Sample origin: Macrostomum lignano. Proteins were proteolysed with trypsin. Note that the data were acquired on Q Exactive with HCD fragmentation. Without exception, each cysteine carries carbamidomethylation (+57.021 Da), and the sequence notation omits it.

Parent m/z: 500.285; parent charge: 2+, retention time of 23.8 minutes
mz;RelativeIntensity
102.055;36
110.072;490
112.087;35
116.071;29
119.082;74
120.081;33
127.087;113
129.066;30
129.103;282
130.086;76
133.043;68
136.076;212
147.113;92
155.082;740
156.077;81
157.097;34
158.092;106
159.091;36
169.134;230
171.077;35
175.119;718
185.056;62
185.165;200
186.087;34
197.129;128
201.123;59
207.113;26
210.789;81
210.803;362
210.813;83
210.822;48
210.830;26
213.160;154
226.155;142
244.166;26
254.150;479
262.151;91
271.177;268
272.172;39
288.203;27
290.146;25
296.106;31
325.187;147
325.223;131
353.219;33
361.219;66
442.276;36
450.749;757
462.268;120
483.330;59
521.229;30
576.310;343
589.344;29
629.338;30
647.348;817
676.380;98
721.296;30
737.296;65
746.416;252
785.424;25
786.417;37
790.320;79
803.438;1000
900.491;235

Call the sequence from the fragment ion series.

The 2+ precursor at m/z 500.285 corresponds to a neutral mass of 998.555 Da.

Reading the y ions from the C-terminus, with water plus a proton (19.018) as the start:
y1 175.119: +156.101 = R
y2 262.151: +87.032 = S
y3 361.219: +99.068 = V
y4 462.268: +101.049 = T
y5 576.310: +114.042 = N
y6 647.348: +71.038 = A
y7 746.416: +99.068 = V
y8 803.438: +57.022 = G
y9 900.491: +97.053 = P
From the final y ion to the full peptide (MH+): 99.07 = V

Start at 1.007 (a proton) and follow the b series from the N-terminus:
b2 197.129: +196.122 = a mass that would fit P + V
b3 254.150: +57.021 = G
b4 353.219: +99.069 = V

Matched to VPGVANTVSR, 998.551 Da calc.

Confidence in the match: firm, 99%
Explained peaks: immonium R-17 (112.087), int. PG-28 (127.087), int. GV-28 (129.103), int. PG (155.082), int. GV (157.097), y1-17 (158.092), a2 (169.134), y1 (175.119), int. AN (186.087), b2 (197.129), int. TV (201.123), a3 (226.155), b3 (254.150), y2 (262.151), int. PGVA (325.187), a4 (325.223), b4 (353.219), y3 (361.219), y9^2 (450.749), y4 (462.268), y5 (576.310), y6-18 (629.338), y6 (647.348), y7 (746.416), y8-18 (785.424), y8-17 (786.417), y8 (803.438), y9 (900.491)